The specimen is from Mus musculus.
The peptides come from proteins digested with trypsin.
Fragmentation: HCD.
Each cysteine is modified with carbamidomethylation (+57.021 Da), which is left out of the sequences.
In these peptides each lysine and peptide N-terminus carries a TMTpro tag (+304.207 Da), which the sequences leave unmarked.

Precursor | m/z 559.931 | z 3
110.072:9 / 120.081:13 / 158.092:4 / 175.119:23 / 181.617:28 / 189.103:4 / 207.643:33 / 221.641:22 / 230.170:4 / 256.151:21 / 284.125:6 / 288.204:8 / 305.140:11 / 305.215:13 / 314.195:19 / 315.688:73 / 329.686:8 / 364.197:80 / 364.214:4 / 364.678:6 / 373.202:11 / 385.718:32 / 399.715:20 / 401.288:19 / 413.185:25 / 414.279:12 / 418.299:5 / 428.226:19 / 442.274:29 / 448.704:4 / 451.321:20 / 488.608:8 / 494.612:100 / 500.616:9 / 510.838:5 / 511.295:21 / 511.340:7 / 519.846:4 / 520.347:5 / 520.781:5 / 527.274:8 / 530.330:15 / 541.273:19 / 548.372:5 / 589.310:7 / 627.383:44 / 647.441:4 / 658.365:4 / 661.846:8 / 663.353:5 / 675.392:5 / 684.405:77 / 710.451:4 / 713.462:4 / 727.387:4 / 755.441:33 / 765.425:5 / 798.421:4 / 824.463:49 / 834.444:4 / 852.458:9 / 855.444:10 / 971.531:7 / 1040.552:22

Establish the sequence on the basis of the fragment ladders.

The neutral mass is 1676.771 Da for the 3+ precursor at m/z 559.931.

y series, read from the C-terminus, beginning at water plus a proton (19.018):
y1 175.119: +156.101 = R
y2 288.204: +113.085 = L/I
y3 401.288: +113.084 = L/I
y4 530.330: +129.042 = E
y5 627.383: +97.053 = P
y6 684.405: +57.022 = G
y7 755.441: +71.036 = A
MH+ minus the last y ion: 922.34 = an unread stretch

That gives (922.34 Da)AGPELLR; these steps do not settle the rest. Each L may be isoleucine.

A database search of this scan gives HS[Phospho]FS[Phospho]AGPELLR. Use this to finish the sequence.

922.34: [TMTpro]-HS[Phospho]FS[Phospho], 922.331 by calculation
The whole peptide comes to 1676.765 Da, against 1676.771 measured.

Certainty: firm, 99%
Assigned peaks:
mz,ion
110.072,imm. H
120.081,imm. F
158.092,y1-NH3
175.119,y1
221.641,b1^2
256.151,b2-H3PO4^2
284.125,int GPE
288.204,y2
305.140,b2^2
305.215,whole tag
314.195,y5^2
329.686,b3-H3PO4^2
401.288,y3
413.185,b4-H3PO4^2
414.279,a1
442.274,b1
448.704,b5-H3PO4^2
511.295,b2-H3PO4
527.274,precursor-H3PO4^3
530.330,y4
627.383,y5
658.365,b3-H3PO4
684.405,y6
755.441,y7
824.463,y8-H3PO4
971.531,y9-H3PO4